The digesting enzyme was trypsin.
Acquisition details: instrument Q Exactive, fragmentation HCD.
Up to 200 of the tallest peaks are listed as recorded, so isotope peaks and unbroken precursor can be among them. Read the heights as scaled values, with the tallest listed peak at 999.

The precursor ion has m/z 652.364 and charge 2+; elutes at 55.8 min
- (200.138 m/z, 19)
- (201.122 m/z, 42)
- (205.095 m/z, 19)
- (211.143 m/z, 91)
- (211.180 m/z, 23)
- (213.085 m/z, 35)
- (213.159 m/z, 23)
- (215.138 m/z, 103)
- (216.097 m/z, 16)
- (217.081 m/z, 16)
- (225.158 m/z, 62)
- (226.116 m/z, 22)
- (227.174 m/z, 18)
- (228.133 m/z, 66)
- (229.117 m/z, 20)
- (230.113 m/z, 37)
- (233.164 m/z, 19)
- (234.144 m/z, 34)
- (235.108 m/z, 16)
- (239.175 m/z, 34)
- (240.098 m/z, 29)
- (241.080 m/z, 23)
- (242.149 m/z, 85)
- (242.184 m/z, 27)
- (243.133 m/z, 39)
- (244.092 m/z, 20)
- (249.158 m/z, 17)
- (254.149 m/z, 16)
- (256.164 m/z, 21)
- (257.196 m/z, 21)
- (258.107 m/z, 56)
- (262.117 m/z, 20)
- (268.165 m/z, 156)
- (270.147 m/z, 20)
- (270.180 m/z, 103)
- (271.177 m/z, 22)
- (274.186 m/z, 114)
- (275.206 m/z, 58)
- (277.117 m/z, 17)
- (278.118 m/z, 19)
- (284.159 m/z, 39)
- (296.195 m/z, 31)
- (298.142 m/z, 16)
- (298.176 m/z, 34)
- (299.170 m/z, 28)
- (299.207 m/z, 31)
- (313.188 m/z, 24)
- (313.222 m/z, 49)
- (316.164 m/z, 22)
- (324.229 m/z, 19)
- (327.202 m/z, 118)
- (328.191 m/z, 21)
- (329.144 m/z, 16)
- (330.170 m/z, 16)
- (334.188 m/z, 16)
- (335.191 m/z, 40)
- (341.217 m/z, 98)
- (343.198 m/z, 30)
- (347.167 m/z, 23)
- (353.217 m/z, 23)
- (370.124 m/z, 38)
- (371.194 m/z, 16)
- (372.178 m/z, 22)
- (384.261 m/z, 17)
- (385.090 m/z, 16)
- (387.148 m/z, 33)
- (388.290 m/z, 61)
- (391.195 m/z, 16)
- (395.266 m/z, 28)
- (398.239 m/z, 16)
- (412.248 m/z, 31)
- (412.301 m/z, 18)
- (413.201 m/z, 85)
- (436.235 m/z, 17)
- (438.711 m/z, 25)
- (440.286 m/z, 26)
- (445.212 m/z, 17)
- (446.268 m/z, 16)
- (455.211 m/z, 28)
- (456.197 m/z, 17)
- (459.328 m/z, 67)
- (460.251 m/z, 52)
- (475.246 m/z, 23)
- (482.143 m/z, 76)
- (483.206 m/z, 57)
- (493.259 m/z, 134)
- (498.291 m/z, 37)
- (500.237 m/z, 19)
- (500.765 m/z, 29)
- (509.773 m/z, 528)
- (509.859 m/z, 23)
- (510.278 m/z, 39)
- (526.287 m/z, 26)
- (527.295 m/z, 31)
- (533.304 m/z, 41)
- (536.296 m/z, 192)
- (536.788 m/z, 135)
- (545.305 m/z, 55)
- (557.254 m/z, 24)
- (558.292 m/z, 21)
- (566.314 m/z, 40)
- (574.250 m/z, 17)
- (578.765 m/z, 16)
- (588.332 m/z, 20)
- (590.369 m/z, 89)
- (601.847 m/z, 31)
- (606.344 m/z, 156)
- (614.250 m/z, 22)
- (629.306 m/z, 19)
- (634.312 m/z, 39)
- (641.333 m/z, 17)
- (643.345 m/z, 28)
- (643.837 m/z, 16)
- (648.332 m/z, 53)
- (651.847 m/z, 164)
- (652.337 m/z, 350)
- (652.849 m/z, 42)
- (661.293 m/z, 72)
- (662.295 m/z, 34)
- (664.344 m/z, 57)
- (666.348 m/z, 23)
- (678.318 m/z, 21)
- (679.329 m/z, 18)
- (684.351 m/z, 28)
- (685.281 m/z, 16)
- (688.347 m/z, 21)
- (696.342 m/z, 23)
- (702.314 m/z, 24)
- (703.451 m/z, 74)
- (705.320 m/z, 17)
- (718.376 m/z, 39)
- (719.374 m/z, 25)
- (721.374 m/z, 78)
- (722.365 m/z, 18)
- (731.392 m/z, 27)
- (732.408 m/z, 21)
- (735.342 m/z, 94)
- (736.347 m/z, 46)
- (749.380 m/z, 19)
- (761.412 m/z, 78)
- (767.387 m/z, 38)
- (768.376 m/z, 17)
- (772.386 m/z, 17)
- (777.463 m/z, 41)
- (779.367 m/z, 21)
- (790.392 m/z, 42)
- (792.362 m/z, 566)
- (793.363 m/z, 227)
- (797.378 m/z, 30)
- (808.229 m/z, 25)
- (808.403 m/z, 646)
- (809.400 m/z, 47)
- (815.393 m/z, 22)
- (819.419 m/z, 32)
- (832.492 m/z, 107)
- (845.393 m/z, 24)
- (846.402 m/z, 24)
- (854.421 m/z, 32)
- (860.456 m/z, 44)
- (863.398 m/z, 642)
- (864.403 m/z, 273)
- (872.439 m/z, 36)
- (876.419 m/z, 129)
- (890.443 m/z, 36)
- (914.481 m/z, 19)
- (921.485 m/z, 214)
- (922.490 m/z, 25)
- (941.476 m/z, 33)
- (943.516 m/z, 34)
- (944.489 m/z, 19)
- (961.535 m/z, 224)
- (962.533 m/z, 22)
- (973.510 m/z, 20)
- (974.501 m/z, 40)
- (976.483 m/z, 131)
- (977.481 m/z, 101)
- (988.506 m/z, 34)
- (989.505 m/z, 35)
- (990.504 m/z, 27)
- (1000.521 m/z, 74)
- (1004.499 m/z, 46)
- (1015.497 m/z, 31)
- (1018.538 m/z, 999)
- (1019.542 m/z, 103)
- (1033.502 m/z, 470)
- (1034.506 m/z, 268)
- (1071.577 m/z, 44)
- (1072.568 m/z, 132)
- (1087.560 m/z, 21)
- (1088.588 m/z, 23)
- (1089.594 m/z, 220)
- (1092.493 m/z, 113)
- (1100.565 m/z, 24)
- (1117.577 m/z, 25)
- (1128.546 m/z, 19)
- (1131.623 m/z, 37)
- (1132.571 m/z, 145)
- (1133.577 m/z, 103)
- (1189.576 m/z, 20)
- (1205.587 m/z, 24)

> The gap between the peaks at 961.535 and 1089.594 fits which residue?
A residue mass of 128.059, that of glutamine (Q), matches the observed gap of 128.059.

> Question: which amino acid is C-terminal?
Lysine (K)

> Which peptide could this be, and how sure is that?
TLQEELMALKK
Estimated confidence: 99%

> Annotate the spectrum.
961.535 y8+; 1089.594 y9+; 536.296 y9-H2O++; 536.788 y9-NH3++; 1072.568 y9-NH3+; 832.492 y7+; 215.138 b2+; 590.369 y5+; 703.451 y6+; 459.328 y4+; 388.290 y3+; 275.206 y2+; 545.305 y9++; 1071.577 y9-H2O+; 943.516 y8-H2O+; 601.847 y10++; 343.198 b3+; 455.211 b4-NH3+; 845.393 b7+; 846.402 b7+ M+1; 962.533 y8+ M+1; 257.196 y2-H2O+